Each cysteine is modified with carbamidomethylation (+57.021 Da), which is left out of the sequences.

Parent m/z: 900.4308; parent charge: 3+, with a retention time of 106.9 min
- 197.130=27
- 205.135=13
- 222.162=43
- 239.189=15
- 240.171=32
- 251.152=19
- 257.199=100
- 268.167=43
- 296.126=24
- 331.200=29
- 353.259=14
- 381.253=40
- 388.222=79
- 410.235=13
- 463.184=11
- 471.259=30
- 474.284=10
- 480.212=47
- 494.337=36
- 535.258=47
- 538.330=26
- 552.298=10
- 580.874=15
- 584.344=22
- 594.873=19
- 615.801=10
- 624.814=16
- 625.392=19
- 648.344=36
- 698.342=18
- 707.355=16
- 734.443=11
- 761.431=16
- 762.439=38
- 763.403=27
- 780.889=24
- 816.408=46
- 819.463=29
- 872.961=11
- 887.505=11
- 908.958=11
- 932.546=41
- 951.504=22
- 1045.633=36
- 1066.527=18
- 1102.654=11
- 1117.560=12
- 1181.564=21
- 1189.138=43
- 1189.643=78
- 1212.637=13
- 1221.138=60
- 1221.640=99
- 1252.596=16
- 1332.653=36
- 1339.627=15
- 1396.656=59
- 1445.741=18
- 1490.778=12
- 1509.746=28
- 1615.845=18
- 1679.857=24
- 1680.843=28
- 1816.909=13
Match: LHYIGHSQGATTFFALMSEQPSYN [90%]
Chemical formula: C122H175N31O37S; Matched intensity: 12%; Bonds covered: 6 of 23; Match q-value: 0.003; Protein match: Egg-specific protein (693022, Q17219); Location: 322-345; Protein's organism: Bombyx mori; Cleavage: one end was not made by the enzyme; Order not shown by the fragments: L1-H2, Y3-F13, L16-Q20, P21-S22, Y23-N24
Interpreted peaks:
- 251.152: b2
- 296.126: y2
- 463.184: y4-17
- 480.212: y4
- 624.814: b12-18^2
- 698.342: b13-18^2
- 707.355: b13^2
- 780.889: b14^2
- 816.408: b15^2

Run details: The biological source of the sample is Bombyx mori. Sample conditions: material: whole animal; time: egg, freshly laid (white); stage: egg. Digestion was done with trypsin. Fragmentation: HCD; instrument: Orbitrap Exploris 480.